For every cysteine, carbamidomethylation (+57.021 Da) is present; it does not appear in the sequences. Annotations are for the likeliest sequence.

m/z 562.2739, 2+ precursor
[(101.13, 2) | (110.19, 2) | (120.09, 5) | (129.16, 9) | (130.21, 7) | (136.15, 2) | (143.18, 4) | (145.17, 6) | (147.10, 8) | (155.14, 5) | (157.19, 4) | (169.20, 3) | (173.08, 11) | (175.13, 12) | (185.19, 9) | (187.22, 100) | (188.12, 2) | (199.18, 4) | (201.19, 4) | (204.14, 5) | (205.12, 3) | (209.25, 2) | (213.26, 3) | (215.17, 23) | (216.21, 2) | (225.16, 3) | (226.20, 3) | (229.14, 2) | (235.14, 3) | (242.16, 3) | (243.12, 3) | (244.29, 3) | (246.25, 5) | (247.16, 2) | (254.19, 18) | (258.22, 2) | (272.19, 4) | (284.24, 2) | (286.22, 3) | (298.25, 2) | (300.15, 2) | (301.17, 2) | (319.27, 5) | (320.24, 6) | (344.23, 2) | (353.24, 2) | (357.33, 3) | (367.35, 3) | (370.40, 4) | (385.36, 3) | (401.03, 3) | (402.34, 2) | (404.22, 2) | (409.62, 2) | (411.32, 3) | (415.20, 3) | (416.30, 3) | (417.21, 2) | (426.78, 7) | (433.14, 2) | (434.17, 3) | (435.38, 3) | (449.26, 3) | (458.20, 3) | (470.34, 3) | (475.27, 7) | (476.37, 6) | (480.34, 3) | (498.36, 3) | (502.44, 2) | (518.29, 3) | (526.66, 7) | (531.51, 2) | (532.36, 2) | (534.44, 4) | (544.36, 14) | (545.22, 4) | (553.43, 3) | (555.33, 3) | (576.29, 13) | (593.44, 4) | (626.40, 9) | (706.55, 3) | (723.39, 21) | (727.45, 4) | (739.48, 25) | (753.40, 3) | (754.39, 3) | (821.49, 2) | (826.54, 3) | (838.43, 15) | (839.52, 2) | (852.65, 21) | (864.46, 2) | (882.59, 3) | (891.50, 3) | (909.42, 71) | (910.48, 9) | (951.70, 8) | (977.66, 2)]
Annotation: {"a2": 187.22, "y8": 909.42, "b2": 215.17, "y6": 723.39, "y7": 838.43, "y5": 576.29, "y1": 175.13, "y8 isotope": 910.48, "y4": 475.27, "F immonium": 120.09, "y2-H2O": 272.19, "b3": 286.22, "y4-NH3": 458.20, "a3": 258.22, "y7 isotope": 839.52, "y3": 404.22}
Suggested sequence: TIADFTANDR - 99%
Chemical formula: C47H74N14O18
Error: +2.4 ppm
Intensity explained: 44%
Cleavages seen: 7 of 9
Measured neutral mass: 1122.533 Da
Stretches of unproven order: T1-I2, N8-D9

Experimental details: Organism(s): Salmonella phage SPN3US. Sample details: material: cells; medium: M9CA medium with glucose. The proteins were cleaved with trypsin. MS instrument: Orbitrap Fusion Lumos. Fragment tolerance: 0.5 m/z.